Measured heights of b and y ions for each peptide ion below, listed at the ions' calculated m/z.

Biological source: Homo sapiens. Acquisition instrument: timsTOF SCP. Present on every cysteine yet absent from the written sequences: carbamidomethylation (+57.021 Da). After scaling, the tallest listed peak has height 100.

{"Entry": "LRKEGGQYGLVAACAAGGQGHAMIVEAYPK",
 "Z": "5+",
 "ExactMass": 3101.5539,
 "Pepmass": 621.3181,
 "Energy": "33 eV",
 "peakList": [
  {"mz": 244.17, "ab": 68.6, "label": "y2"},
  {"mz": 270.19, "ab": 23.9, "label": "b2"},
  {"mz": 385.22, "ab": 44.0, "label": "b7 2+"},
  {"mz": 478.27, "ab": 44.0, "label": "y4"},
  {"mz": 495.26, "ab": 49.0, "label": "b9 2+"},
  {"mz": 511.27, "ab": 59.1, "label": "y9 2+"},
  {"mz": 551.80, "ab": 44.7, "label": "b10 2+"},
  {"mz": 579.80, "ab": 42.1, "label": "y10 2+"},
  {"mz": 601.34, "ab": 100.0, "label": "b11 2+"},
  {"mz": 607.31, "ab": 36.5, "label": "y5"},
  {"mz": 608.31, "ab": 40.9, "label": "y11 2+"},
  {"mz": 636.86, "ab": 31.4, "label": "b12 2+"},
  {"mz": 641.37, "ab": 34.0, "label": "b6"},
  {"mz": 706.38, "ab": 30.8, "label": "y6"},
  {"mz": 729.36, "ab": 75.5, "label": "y14 2+"},
  {"mz": 764.88, "ab": 37.1, "label": "y15 2+"},
  {"mz": 769.43, "ab": 34.0, "label": "b7"},
  {"mz": 800.40, "ab": 53.5, "label": "y16 2+"},
  {"mz": 819.46, "ab": 16.4, "label": "y7"},
  {"mz": 823.43, "ab": 32.1, "label": "b16 2+"},
  {"mz": 880.42, "ab": 20.1, "label": "y17 2+"},
  {"mz": 932.49, "ab": 13.8, "label": "b8"},
  {"mz": 950.50, "ab": 32.7, "label": "y8"},
  {"mz": 951.45, "ab": 36.5, "label": "y19 2+"},
  {"mz": 989.52, "ab": 20.1, "label": "b9"},
  {"mz": 1021.54, "ab": 30.2, "label": "y9"},
  {"mz": 1158.60, "ab": 20.1, "label": "y10"},
  {"mz": 1201.67, "ab": 23.3, "label": "b11"}
]}

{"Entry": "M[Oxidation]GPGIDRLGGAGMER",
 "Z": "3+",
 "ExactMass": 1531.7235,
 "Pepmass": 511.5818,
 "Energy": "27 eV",
 "peakList": [
  {"mz": 205.06, "ab": 18.8, "label": "b2"},
  {"mz": 302.12, "ab": 13.7, "label": "b3"},
  {"mz": 304.16, "ab": 27.2, "label": "y2"},
  {"mz": 359.14, "ab": 12.8, "label": "b4"},
  {"mz": 435.20, "ab": 18.5, "label": "y3"},
  {"mz": 457.23, "ab": 27.2, "label": "b9 2+"},
  {"mz": 472.22, "ab": 12.8, "label": "b5"},
  {"mz": 473.75, "ab": 52.8, "label": "y9 2+"},
  {"mz": 492.22, "ab": 25.1, "label": "y4"},
  {"mz": 531.26, "ab": 24.5, "label": "y10 2+"},
  {"mz": 563.26, "ab": 14.9, "label": "y5"},
  {"mz": 587.80, "ab": 43.3, "label": "y11 2+"},
  {"mz": 616.31, "ab": 78.5, "label": "y12 2+"},
  {"mz": 620.28, "ab": 21.2, "label": "y6"},
  {"mz": 664.84, "ab": 100.0, "label": "y13 2+"},
  {"mz": 677.30, "ab": 11.9, "label": "y7"},
  {"mz": 693.35, "ab": 54.1, "label": "y14 2+"},
  {"mz": 790.39, "ab": 22.4, "label": "y8"}
]}

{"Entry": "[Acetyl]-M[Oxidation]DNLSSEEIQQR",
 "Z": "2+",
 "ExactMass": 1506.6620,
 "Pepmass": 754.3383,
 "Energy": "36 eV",
 "peakList": [
  {"mz": 303.18, "ab": 68.4, "label": "y2"},
  {"mz": 305.08, "ab": 21.7, "label": "b2"},
  {"mz": 419.12, "ab": 55.3, "label": "b3"},
  {"mz": 431.24, "ab": 100.0, "label": "y3"},
  {"mz": 532.21, "ab": 51.3, "label": "b4"},
  {"mz": 544.32, "ab": 42.1, "label": "y4"},
  {"mz": 619.24, "ab": 38.2, "label": "b5"},
  {"mz": 673.36, "ab": 36.8, "label": "y5"},
  {"mz": 706.27, "ab": 21.7, "label": "b6"},
  {"mz": 802.41, "ab": 47.4, "label": "y6"},
  {"mz": 835.31, "ab": 42.8, "label": "b7"},
  {"mz": 889.44, "ab": 37.5, "label": "y7"},
  {"mz": 964.36, "ab": 49.3, "label": "b8"},
  {"mz": 976.47, "ab": 36.2, "label": "y8"},
  {"mz": 1089.55, "ab": 15.1, "label": "y9"},
  {"mz": 1203.60, "ab": 13.2, "label": "y10"}
]}

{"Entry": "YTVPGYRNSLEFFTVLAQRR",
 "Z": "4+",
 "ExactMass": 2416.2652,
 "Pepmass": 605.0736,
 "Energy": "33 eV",
 "peakList": [
  {"mz": 265.12, "ab": 85.7, "label": "b2"},
  {"mz": 371.74, "ab": 98.1, "label": "y6 2+"},
  {"mz": 422.26, "ab": 65.7, "label": "y7 2+"},
  {"mz": 459.28, "ab": 36.2, "label": "y3"},
  {"mz": 476.24, "ab": 42.8, "label": "b8 2+"},
  {"mz": 495.80, "ab": 8.6, "label": "y8 2+"},
  {"mz": 530.32, "ab": 44.8, "label": "y4"},
  {"mz": 569.33, "ab": 74.3, "label": "y9 2+"},
  {"mz": 633.85, "ab": 17.1, "label": "y10 2+"},
  {"mz": 643.40, "ab": 100.0, "label": "y5"},
  {"mz": 690.39, "ab": 48.6, "label": "y11 2+"},
  {"mz": 714.35, "ab": 44.8, "label": "b12 2+"},
  {"mz": 742.47, "ab": 9.5, "label": "y6"},
  {"mz": 843.52, "ab": 11.4, "label": "y7"},
  {"mz": 944.49, "ab": 44.8, "label": "b16 2+"}
]}

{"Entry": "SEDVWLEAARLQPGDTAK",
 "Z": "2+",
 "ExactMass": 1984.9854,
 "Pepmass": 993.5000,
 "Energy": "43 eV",
 "peakList": [
  {"mz": 319.20, "ab": 100.0, "label": "y3"},
  {"mz": 332.11, "ab": 86.8, "label": "b3"},
  {"mz": 431.18, "ab": 53.9, "label": "b4"},
  {"mz": 491.25, "ab": 67.0, "label": "y5"},
  {"mz": 588.30, "ab": 59.3, "label": "y6"},
  {"mz": 617.26, "ab": 74.7, "label": "b5"},
  {"mz": 716.36, "ab": 85.7, "label": "y7"},
  {"mz": 829.44, "ab": 24.2, "label": "y8"},
  {"mz": 859.38, "ab": 41.7, "label": "b7"},
  {"mz": 1056.58, "ab": 48.3, "label": "y10"}
]}

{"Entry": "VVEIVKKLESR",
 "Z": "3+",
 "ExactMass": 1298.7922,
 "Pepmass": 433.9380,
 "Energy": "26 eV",
 "peakList": [
  {"mz": 262.15, "ab": 91.2, "label": "y2"},
  {"mz": 391.19, "ab": 50.5, "label": "y3"},
  {"mz": 430.27, "ab": 89.0, "label": "y7 2+"},
  {"mz": 486.81, "ab": 24.2, "label": "y8 2+"},
  {"mz": 504.28, "ab": 65.9, "label": "y4"},
  {"mz": 551.33, "ab": 68.1, "label": "y9 2+"},
  {"mz": 600.87, "ab": 100.0, "label": "y10 2+"},
  {"mz": 632.37, "ab": 60.4, "label": "y5"},
  {"mz": 760.47, "ab": 23.1, "label": "y6"},
  {"mz": 859.54, "ab": 25.3, "label": "y7"}
]}

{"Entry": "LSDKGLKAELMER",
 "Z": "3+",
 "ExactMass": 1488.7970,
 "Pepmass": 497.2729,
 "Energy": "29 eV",
 "peakList": [
  {"mz": 201.12, "ab": 10.6, "label": "b2"},
  {"mz": 304.16, "ab": 12.7, "label": "y2"},
  {"mz": 316.15, "ab": 13.4, "label": "b3"},
  {"mz": 371.73, "ab": 9.0, "label": "b7 2+"},
  {"mz": 374.69, "ab": 12.2, "label": "y6 2+"},
  {"mz": 407.25, "ab": 25.8, "label": "b8 2+"},
  {"mz": 435.20, "ab": 57.5, "label": "y3"},
  {"mz": 438.73, "ab": 27.5, "label": "y7 2+"},
  {"mz": 444.25, "ab": 7.3, "label": "b4"},
  {"mz": 471.77, "ab": 10.7, "label": "b9 2+"},
  {"mz": 495.28, "ab": 23.0, "label": "y8 2+"},
  {"mz": 501.27, "ab": 39.7, "label": "b5"},
  {"mz": 523.79, "ab": 58.6, "label": "y9 2+"},
  {"mz": 528.31, "ab": 4.6, "label": "b10 2+"},
  {"mz": 548.29, "ab": 100.0, "label": "y4"},
  {"mz": 587.83, "ab": 7.5, "label": "y10 2+"},
  {"mz": 614.35, "ab": 14.5, "label": "b6"},
  {"mz": 645.35, "ab": 15.5, "label": "y11 2+"},
  {"mz": 677.33, "ab": 38.1, "label": "y5"},
  {"mz": 688.86, "ab": 78.4, "label": "y12 2+"},
  {"mz": 742.45, "ab": 7.6, "label": "b7"},
  {"mz": 748.37, "ab": 76.1, "label": "y6"},
  {"mz": 813.48, "ab": 7.0, "label": "b8"},
  {"mz": 876.46, "ab": 37.3, "label": "y7"},
  {"mz": 942.53, "ab": 6.3, "label": "b9"},
  {"mz": 989.54, "ab": 17.8, "label": "y8"},
  {"mz": 1046.57, "ab": 8.1, "label": "y9"},
  {"mz": 1055.61, "ab": 4.3, "label": "b10"}
]}

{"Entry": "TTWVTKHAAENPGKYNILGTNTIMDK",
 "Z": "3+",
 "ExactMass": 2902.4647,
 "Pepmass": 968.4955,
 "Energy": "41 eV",
 "peakList": [
  {"mz": 262.14, "ab": 64.7, "label": "y2"},
  {"mz": 304.16, "ab": 32.9, "label": "y5 2+"},
  {"mz": 389.18, "ab": 49.4, "label": "b3"},
  {"mz": 393.18, "ab": 81.2, "label": "y3"},
  {"mz": 488.25, "ab": 56.5, "label": "b4"},
  {"mz": 496.76, "ab": 52.9, "label": "y9 2+"},
  {"mz": 506.26, "ab": 56.5, "label": "y4"},
  {"mz": 553.30, "ab": 52.9, "label": "y10 2+"},
  {"mz": 589.30, "ab": 52.9, "label": "b5"},
  {"mz": 607.31, "ab": 95.3, "label": "y5"},
  {"mz": 620.31, "ab": 50.6, "label": "b11 2+"},
  {"mz": 691.85, "ab": 87.1, "label": "y12 2+"},
  {"mz": 721.35, "ab": 35.3, "label": "y6"},
  {"mz": 761.39, "ab": 55.3, "label": "b14 2+"},
  {"mz": 822.40, "ab": 28.2, "label": "y7"},
  {"mz": 832.94, "ab": 100.0, "label": "y15 2+"},
  {"mz": 879.42, "ab": 52.9, "label": "y8"},
  {"mz": 899.95, "ab": 68.2, "label": "b16 2+"},
  {"mz": 925.49, "ab": 88.2, "label": "b8"},
  {"mz": 956.49, "ab": 38.8, "label": "b17 2+"},
  {"mz": 992.51, "ab": 10.6, "label": "y9"},
  {"mz": 996.53, "ab": 30.6, "label": "b9"},
  {"mz": 1025.52, "ab": 58.8, "label": "y19 2+"},
  {"mz": 1094.05, "ab": 61.2, "label": "y20 2+"},
  {"mz": 1199.61, "ab": 22.4, "label": "b22 2+"},
  {"mz": 1239.61, "ab": 10.6, "label": "b11"}
]}

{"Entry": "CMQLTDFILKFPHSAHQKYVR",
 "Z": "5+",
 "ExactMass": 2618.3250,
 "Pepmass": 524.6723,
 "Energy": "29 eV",
 "peakList": [
  {"mz": 274.19, "ab": 22.2, "label": "y2"},
  {"mz": 292.08, "ab": 46.0, "label": "b2"},
  {"mz": 415.74, "ab": 34.1, "label": "y6 2+"},
  {"mz": 420.14, "ab": 84.1, "label": "b3"},
  {"mz": 437.25, "ab": 54.0, "label": "y3"},
  {"mz": 451.25, "ab": 35.8, "label": "y7 2+"},
  {"mz": 494.77, "ab": 100.0, "label": "y8 2+"},
  {"mz": 533.22, "ab": 24.4, "label": "b4"},
  {"mz": 563.30, "ab": 43.8, "label": "y9 2+"},
  {"mz": 565.35, "ab": 11.9, "label": "y4"},
  {"mz": 611.83, "ab": 40.3, "label": "y10 2+"},
  {"mz": 634.27, "ab": 26.7, "label": "b5"},
  {"mz": 685.36, "ab": 45.5, "label": "y11 2+"},
  {"mz": 693.40, "ab": 13.6, "label": "y5"},
  {"mz": 749.30, "ab": 47.7, "label": "b6"},
  {"mz": 749.41, "ab": 54.0, "label": "y12 2+"},
  {"mz": 805.95, "ab": 29.5, "label": "y13 2+"},
  {"mz": 830.46, "ab": 38.6, "label": "y6"},
  {"mz": 862.49, "ab": 17.6, "label": "y14 2+"},
  {"mz": 901.50, "ab": 10.8, "label": "y7"},
  {"mz": 988.53, "ab": 19.3, "label": "y8"},
  {"mz": 1009.45, "ab": 23.3, "label": "b8"},
  {"mz": 1125.59, "ab": 29.5, "label": "y9"}
]}